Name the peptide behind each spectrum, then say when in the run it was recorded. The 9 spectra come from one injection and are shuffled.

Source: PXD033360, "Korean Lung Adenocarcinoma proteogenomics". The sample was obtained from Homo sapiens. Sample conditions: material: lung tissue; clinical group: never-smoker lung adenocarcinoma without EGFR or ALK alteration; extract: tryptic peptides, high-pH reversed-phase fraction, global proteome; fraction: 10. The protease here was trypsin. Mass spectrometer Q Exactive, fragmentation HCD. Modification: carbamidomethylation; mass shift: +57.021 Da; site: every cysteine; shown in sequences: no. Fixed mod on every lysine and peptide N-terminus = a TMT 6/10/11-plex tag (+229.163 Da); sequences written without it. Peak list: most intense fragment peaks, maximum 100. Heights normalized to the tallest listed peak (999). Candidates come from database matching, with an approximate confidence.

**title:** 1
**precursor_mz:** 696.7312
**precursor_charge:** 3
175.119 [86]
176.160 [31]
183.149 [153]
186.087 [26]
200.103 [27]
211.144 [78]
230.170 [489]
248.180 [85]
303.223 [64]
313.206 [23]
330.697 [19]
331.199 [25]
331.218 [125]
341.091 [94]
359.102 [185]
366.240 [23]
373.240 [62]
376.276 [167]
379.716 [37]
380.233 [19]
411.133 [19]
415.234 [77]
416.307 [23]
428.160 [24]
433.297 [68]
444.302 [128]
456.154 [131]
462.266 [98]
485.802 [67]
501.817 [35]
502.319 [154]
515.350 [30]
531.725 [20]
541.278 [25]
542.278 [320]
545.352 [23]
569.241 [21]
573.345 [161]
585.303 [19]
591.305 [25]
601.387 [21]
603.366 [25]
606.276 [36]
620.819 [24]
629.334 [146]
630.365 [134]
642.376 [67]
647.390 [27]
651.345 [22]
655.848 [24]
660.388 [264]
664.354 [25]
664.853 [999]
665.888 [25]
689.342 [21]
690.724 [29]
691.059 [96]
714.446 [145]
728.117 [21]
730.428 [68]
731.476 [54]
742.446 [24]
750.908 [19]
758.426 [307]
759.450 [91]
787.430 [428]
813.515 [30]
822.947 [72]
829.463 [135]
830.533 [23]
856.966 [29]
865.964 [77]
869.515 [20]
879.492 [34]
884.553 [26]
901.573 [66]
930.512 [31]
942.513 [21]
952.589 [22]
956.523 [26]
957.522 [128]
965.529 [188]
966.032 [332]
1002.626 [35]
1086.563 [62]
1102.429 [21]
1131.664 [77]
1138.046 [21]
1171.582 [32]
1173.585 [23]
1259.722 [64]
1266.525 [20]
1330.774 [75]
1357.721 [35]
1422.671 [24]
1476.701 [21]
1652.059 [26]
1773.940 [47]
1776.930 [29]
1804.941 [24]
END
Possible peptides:
* TLEGQAQETAVAQRK: 0.99
Labelled peaks:
376.276 y1+
731.476 y4+
366.240 y4++
830.533 y5+
901.573 y6+
1002.626 y7+
501.817 y7++
1131.664 y8+
1259.722 y9+
1330.774 y10+
665.888 y10++
822.947 y13++
879.492 y14++
331.218 b1+
444.302 b2+
573.345 b3+
630.365 b4+
758.426 b5+
829.463 b6+
957.522 b7+
1086.563 b8+
1357.721 b11+
856.966 b14++
515.350 y2-NH3+
714.446 y4-NH3+
813.515 y5-NH3+
884.553 y6-NH3+
303.223 a1+
416.307 a2+
545.352 a3+
730.428 a5+
690.724 prec-H2O+++
691.059 prec-NH3+++
230.170 tag ion
Elution time: 103.3 minutes

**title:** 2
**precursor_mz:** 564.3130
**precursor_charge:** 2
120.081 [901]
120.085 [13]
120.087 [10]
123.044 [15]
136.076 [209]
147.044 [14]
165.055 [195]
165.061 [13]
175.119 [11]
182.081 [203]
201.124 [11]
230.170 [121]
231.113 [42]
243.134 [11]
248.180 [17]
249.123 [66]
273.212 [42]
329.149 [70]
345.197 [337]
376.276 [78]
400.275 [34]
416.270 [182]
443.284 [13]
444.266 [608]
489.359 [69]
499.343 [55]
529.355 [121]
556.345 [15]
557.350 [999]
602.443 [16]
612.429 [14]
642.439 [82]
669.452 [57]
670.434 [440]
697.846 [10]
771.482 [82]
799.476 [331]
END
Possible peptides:
* DVLIEFY: 0.98
Labelled peaks:
182.081 y1+
329.149 y2+
345.197 b1+
444.266 b2+
557.350 b3+
670.434 b4+
799.476 b5+
416.270 a2+
529.355 a3+
642.439 a4+
771.482 a5+
243.134 internal IE
120.081 imm(F)
136.076 imm(Y)
230.170 tag ion
Elution time: 180.0 minutes

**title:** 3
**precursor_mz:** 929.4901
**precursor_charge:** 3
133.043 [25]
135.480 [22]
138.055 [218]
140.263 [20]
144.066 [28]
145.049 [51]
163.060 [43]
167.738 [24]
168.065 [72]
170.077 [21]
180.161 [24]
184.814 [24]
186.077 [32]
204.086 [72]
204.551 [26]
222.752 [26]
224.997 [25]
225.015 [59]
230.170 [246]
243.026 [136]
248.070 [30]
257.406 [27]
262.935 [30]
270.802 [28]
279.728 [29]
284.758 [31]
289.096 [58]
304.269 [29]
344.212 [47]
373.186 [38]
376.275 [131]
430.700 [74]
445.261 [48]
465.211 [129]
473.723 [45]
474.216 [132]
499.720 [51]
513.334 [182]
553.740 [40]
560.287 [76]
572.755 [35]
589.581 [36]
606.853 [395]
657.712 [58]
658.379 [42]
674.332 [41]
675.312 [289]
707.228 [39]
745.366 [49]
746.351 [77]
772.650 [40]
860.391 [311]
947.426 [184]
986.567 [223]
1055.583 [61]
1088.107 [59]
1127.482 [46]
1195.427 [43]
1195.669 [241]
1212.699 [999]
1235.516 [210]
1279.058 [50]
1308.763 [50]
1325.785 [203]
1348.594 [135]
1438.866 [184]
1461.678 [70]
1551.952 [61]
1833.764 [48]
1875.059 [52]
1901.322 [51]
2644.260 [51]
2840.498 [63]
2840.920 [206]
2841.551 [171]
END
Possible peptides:
* NTN[+0.9840]DANSCQIIIPQNQVNRK: 0.95
Labelled peaks:
376.275 y1+
1212.699 y8+
606.853 y8++
1325.785 y9+
1438.866 y10+
1551.952 y11+
344.212 b1+
445.261 b2+
560.287 b3+
675.312 b4+
746.351 b5+
860.391 b6+
947.426 b7+
1235.516 b9+
1348.594 b10+
1461.678 b11+
1195.669 y8-NH3+
1308.763 y9-NH3+
248.070 internal SC
289.096 internal CQ
133.043 imm(C(cam))
230.170 tag ion
Elution time: 117.9 minutes

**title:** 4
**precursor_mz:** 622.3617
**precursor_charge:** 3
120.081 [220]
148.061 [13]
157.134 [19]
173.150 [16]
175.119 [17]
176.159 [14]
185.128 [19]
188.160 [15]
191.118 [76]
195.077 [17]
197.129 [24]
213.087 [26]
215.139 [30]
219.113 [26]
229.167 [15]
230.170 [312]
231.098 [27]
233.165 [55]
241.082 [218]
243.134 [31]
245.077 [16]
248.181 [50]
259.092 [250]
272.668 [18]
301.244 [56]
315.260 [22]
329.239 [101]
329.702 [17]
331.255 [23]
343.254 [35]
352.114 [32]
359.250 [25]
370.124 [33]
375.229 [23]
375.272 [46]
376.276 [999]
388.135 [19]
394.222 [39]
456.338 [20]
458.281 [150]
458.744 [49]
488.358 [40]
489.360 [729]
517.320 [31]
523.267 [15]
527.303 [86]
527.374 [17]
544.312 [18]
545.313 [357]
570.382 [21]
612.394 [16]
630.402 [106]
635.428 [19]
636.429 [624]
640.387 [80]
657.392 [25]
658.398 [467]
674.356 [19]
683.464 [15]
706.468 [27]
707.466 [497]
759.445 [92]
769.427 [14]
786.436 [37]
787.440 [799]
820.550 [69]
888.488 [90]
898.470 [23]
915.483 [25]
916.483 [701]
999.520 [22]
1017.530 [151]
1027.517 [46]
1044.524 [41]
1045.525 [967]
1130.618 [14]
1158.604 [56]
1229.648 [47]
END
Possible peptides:
* VESLQ[+0.9840]EEIAFLK: 0.99
Labelled peaks:
376.276 y1+
489.360 y2+
636.429 y3+
707.466 y4+
820.550 y5+
329.239 b1+
458.281 b2+
545.313 b3+
658.398 b4+
787.440 b5+
916.483 b6+
1045.525 b7+
1158.604 b8+
1229.648 b9+
359.250 y1-NH3+
527.303 b3-H2O+
640.387 b4-H2O+
769.427 b5-H2O+
898.470 b6-H2O+
1027.517 b7-H2O+
301.244 a1+
517.320 a3+
630.402 a4+
759.445 a5+
888.488 a6+
1017.530 a7+
1130.618 a8+
157.134 internal IA-CO
185.128 internal IA
191.118 internal AF-CO
215.139 internal LQ[+0.9840]-CO
219.113 internal AF
231.098 internal Q[+0.9840]E-CO
241.082 internal Q[+0.9840]E-H2O
243.134 internal LQ[+0.9840]
259.092 internal Q[+0.9840]E
370.124 internal Q[+0.9840]EE-H2O
388.135 internal Q[+0.9840]EE
120.081 imm(F)
230.170 tag ion
Elution time: 174.9 minutes

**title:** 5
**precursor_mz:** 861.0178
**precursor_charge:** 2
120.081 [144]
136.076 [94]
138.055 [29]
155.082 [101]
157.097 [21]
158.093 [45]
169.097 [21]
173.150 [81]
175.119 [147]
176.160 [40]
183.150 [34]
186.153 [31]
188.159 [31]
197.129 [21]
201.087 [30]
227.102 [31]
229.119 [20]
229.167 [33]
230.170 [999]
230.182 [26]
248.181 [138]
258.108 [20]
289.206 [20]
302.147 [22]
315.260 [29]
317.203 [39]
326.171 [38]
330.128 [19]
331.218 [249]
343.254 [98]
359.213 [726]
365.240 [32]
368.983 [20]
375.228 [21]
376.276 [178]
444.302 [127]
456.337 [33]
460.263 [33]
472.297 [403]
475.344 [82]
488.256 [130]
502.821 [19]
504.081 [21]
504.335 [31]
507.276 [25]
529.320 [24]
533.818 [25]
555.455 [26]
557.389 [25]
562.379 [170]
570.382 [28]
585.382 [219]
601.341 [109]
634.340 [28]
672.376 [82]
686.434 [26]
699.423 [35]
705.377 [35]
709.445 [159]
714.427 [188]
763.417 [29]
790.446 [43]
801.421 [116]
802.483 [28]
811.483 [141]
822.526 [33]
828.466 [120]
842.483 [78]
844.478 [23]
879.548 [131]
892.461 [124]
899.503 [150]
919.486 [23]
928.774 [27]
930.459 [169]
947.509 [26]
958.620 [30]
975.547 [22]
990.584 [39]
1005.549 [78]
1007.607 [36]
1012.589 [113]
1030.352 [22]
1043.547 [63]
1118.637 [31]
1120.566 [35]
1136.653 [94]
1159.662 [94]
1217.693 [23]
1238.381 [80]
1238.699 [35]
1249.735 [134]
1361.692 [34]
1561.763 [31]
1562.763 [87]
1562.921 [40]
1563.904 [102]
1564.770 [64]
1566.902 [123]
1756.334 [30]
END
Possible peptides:
* EILEQGLFSKV: 0.99
Labelled peaks:
475.344 y2+
562.379 y3+
709.445 y4+
822.526 y5+
879.548 y6+
1007.607 y7+
1136.653 y8+
1249.735 y9+
359.213 b1+
472.297 b2+
585.382 b3+
714.427 b4+
842.483 b5+
899.503 b6+
1012.589 b7+
1159.662 b8+
802.483 b10++
990.584 y7-NH3+
1118.637 y8-H2O+
331.218 a1+
444.302 a2+
557.389 a3+
686.434 a4+
258.108 internal EQ
120.081 imm(F)
230.170 tag ion
Elution time: 168.0 minutes

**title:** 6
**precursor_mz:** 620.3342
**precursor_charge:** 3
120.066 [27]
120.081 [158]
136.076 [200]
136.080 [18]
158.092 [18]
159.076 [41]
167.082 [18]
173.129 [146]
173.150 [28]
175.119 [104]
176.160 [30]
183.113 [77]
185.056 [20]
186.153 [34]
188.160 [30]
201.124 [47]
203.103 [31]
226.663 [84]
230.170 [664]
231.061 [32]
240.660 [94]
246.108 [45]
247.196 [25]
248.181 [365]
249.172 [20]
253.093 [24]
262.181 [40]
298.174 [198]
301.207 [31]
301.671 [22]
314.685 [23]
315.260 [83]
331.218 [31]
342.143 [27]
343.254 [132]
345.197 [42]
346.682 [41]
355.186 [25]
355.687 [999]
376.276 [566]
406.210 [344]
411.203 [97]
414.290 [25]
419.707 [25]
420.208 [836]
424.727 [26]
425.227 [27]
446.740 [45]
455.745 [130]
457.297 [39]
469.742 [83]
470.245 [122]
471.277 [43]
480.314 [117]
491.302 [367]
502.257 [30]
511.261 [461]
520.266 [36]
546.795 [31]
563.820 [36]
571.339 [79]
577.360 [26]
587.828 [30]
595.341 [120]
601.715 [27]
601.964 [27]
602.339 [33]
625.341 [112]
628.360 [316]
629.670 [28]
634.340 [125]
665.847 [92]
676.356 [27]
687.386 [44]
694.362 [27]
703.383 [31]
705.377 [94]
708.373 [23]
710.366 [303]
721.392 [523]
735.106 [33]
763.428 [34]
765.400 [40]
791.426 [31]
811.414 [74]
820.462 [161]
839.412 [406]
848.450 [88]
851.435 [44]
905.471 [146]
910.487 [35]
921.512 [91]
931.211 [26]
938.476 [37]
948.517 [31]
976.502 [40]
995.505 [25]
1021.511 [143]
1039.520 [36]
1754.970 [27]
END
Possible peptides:
* LHDDEVTVTEDK: 0.99
Labelled peaks:
376.276 y1+
491.302 y2+
721.392 y4+
820.462 y5+
921.512 y6+
343.254 b1+
480.314 b2+
240.660 b2++
595.341 b3+
298.174 b3++
710.366 b4+
355.687 b4++
839.412 b5+
420.208 b5++
938.476 b6+
469.742 b6++
1039.520 b7+
520.266 b7++
602.339 y3-H2O+
301.671 y3-H2O++
703.383 y4-H2O+
346.682 b4-H2O++
411.203 b5-H2O++
1021.511 b7-H2O+
511.261 b7-H2O++
315.260 a1+
811.414 a5+
910.487 a6+
173.129 internal VT-CO
183.113 internal VT-H2O
201.124 internal VT
231.061 internal DD
253.093 internal HD
230.170 tag ion
Elution time: 113.1 minutes

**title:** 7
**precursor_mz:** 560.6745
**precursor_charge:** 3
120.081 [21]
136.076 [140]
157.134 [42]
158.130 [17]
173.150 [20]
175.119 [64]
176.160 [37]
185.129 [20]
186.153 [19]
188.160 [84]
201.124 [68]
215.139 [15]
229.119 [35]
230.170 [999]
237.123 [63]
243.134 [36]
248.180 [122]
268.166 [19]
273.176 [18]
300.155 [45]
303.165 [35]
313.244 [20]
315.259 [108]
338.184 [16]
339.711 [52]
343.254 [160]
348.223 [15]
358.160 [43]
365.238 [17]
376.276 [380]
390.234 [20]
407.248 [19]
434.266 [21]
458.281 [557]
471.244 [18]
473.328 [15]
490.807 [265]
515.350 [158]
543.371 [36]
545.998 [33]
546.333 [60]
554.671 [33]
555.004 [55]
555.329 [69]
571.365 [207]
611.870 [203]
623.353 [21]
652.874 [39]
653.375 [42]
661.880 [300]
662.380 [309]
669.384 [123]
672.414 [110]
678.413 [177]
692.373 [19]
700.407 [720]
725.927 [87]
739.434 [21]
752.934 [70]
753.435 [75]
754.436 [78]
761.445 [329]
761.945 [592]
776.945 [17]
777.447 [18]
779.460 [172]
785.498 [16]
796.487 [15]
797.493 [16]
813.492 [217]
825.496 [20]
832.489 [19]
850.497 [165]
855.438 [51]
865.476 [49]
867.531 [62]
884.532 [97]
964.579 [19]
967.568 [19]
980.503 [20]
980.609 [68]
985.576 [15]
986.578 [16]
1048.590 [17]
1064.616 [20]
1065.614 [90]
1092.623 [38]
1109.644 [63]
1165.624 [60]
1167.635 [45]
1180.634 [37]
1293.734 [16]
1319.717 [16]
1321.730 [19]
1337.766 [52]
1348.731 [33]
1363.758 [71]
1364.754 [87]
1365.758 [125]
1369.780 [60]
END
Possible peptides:
* LDIEIATYRK: 0.99
Labelled peaks:
376.276 y1+
348.223 y3++
796.487 y4+
867.531 y5+
434.266 y5++
980.609 y6+
490.807 y6++
1109.644 y7+
555.329 y7++
611.870 y8++
1337.766 y9+
669.384 y9++
343.254 b1+
458.281 b2+
571.365 b3+
700.407 b4+
813.492 b5+
884.532 b6+
985.576 b7+
652.874 b9++
515.350 y2-NH3+
678.413 y3-NH3+
339.711 y3-NH3++
779.460 y4-NH3+
390.234 y4-NH3++
850.497 y5-NH3+
1092.623 y7-NH3+
967.568 b7-H2O+
315.259 a1+
543.371 a3+
672.414 a4+
785.498 a5+
554.671 prec-H2O+++
555.004 prec-NH3+++
157.134 internal IA-CO
185.129 internal IA
201.124 internal DI-CO
215.139 internal IE-CO
229.119 internal DI
243.134 internal IE
358.160 internal DIE
471.244 internal DIEI
136.076 imm(Y)
230.170 tag ion
653.375 b9++ M+1
797.493 y4+ M+1
986.578 b7+ M+1
Elution time: 144.6 minutes

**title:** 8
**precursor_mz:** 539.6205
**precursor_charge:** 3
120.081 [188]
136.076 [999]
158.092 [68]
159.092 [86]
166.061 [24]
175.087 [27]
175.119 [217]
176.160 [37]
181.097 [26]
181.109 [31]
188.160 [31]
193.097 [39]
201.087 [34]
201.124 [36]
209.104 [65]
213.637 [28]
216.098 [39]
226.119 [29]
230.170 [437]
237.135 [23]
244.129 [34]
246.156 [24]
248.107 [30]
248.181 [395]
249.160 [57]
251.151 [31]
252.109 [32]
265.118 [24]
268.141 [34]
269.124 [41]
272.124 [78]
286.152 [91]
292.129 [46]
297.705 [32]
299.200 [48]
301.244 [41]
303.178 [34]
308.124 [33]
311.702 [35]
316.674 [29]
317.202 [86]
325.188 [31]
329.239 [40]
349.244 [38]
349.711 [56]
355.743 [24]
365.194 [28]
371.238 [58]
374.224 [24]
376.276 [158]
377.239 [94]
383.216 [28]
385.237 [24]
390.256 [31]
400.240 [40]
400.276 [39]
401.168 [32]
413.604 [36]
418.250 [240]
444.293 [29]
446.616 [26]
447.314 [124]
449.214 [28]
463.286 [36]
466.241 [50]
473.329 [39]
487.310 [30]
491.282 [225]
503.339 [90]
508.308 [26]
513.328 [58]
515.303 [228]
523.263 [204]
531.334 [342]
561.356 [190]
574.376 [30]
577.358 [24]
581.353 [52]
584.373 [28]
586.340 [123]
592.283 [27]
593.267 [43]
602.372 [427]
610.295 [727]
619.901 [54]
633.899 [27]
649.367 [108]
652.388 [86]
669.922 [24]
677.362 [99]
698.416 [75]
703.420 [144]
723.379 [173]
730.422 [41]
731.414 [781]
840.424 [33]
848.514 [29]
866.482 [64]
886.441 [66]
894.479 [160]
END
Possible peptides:
* STIAEYISGYQR: 0.99
Labelled peaks:
175.119 y1+
303.178 y2+
466.241 y3+
523.263 y4+
610.295 y5+
723.379 y6+
886.441 y7+
317.202 b1+
418.250 b2+
531.334 b3+
602.372 b4+
731.414 b5+
894.479 b6+
158.092 y1-NH3+
286.152 y2-NH3+
449.214 y3-NH3+
592.283 y5-H2O+
593.267 y5-NH3+
400.240 b2-H2O+
513.328 b3-H2O+
390.256 a2+
503.339 a3+
574.376 a4+
703.420 a5+
866.482 a6+
201.087 internal AE
201.124 internal IS
292.129 internal YQ
308.124 internal SGY
136.076 imm(Y)
230.170 tag ion
Elution time: 151.0 minutes

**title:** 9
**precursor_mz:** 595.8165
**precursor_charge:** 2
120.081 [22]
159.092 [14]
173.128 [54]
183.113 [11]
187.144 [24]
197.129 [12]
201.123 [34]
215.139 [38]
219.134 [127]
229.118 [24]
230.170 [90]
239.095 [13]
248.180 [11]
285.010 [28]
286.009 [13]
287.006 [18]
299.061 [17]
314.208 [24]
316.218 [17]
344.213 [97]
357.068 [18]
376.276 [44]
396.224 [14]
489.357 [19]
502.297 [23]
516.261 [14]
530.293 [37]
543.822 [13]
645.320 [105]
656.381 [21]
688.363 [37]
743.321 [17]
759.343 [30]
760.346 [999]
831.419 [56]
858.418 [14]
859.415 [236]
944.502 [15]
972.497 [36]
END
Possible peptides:
* NWDDVLTV: 0.99
Labelled peaks:
219.134 y2+
344.213 b1+
530.293 b2+
645.320 b3+
760.346 b4+
859.415 b5+
972.497 b6+
201.123 y2-H2O+
314.208 y3-H2O+
743.321 b4-NH3+
316.218 a1+
502.297 a2+
831.419 a5+
944.502 a6+
187.144 internal LT-CO
197.129 internal LT-H2O
215.139 internal LT
159.092 imm(W)
230.170 tag ion
Elution time: 174.2 minutes